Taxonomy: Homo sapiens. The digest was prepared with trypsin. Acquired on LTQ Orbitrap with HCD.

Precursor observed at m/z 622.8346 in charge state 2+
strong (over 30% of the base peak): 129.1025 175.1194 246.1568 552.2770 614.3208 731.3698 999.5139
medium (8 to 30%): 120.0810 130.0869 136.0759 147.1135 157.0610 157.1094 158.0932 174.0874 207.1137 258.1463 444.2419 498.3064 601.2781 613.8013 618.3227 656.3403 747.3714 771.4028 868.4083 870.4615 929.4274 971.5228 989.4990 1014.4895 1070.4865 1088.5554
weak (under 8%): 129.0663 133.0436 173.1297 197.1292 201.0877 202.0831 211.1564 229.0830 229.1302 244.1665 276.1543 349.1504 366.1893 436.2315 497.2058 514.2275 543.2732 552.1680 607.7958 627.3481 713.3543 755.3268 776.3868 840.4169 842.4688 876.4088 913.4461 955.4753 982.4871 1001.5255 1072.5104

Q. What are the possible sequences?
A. RVLEEGSVEAR
Certainty: very high

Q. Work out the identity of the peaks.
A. y1-H2O+ at 157.1094, y1-NH3+ at 158.0932, y1+ at 175.1194, internal-EA at 201.0877, y2-NH3+ at 229.1302, y2+ at 246.1568, b4+ at 498.3064, p-NH3++ at 614.3208, y6+ at 618.3227, b5+ at 627.3481, y7+ at 747.3714, b7+ at 771.4028, y8+ at 876.4088, a9+ at 971.5228, b9-NH3+ at 982.4871, y9+ at 989.4990, b9+ at 999.5139, y10+ at 1088.5554

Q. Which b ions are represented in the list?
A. b4, b5, b7 and b9.

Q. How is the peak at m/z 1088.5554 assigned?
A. The peak at m/z 1088.5554 is assigned to y10+, which represents the last 10 residues (VLEEGSVEAR), charge 1+.

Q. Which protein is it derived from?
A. Coiled-coil domain-containing protein 124 (CCDC124, Q96CT7), residues 135 to 145.